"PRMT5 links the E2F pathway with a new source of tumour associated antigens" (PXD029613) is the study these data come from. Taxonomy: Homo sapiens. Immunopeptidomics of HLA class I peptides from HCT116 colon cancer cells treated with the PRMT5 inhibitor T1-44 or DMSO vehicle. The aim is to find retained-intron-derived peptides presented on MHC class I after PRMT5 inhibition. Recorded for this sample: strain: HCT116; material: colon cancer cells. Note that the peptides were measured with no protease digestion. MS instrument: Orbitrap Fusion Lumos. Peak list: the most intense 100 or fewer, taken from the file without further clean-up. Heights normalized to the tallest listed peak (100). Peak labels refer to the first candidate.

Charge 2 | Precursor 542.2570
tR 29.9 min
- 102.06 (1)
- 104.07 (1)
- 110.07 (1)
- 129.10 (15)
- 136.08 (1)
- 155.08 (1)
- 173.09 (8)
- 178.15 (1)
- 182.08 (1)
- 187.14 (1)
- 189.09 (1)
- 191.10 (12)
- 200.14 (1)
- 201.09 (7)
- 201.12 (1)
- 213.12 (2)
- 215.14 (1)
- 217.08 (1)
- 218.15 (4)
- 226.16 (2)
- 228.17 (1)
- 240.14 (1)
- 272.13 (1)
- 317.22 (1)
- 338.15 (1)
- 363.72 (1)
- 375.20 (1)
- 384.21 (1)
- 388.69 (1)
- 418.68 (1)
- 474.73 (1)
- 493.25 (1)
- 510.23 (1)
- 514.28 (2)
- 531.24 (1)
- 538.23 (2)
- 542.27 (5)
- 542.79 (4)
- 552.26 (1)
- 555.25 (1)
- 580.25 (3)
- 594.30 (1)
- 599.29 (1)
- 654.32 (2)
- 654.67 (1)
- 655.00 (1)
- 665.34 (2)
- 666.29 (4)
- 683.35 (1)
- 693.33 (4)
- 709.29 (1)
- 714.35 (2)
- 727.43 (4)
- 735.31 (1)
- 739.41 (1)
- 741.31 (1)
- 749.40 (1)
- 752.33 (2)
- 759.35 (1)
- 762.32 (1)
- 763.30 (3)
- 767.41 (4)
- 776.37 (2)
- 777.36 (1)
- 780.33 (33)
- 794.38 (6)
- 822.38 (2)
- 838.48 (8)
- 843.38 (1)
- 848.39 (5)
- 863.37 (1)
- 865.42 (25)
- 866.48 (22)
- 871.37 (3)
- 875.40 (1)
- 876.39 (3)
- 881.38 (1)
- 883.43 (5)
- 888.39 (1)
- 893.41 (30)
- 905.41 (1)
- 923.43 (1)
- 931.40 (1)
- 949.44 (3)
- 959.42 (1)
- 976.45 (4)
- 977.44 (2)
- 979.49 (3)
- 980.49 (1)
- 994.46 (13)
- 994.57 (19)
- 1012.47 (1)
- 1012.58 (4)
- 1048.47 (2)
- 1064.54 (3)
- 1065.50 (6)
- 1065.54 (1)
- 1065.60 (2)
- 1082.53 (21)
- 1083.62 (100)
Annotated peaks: 102.06 (Imm-E) | 110.07 (Imm-H) | 173.09 (a2) | 191.10 (y2) | 201.09 (b2) | 272.13 (b3) | 338.15 (int AEH) | 493.25 (int HQNL) | 510.23 (a5) | 538.23 (b5) | 665.34 (y6-18) | 666.29 (b6) | 683.35 (y6) | 752.33 (a7) | 762.32 (b7-18) | 763.30 (b7-17) | 780.33 (b7) | 794.38 (y7-18) | 865.42 (y8-18) | 875.40 (b8-18) | 876.39 (b8-17) | 883.43 (y8) | 893.41 (b8) | 976.45 (b9-18) | 977.44 (b9-17) | 994.46 (b9) | 1012.47 (y9)
Call: AEAEHQNLTA 0.99
Formula: C44H70N14O18
Calculated mass: 1082.4993 Da
Share of listed intensity explained: 37%
Backbone bonds with an ion: 9 of 9
Protein: PR domain zinc finger protein 15 (PRDM15, P57071)
Residues: 124-133
Species: Homo sapiens
Observed mass: 1082.499 Da
Order not fixed by the main ion series: none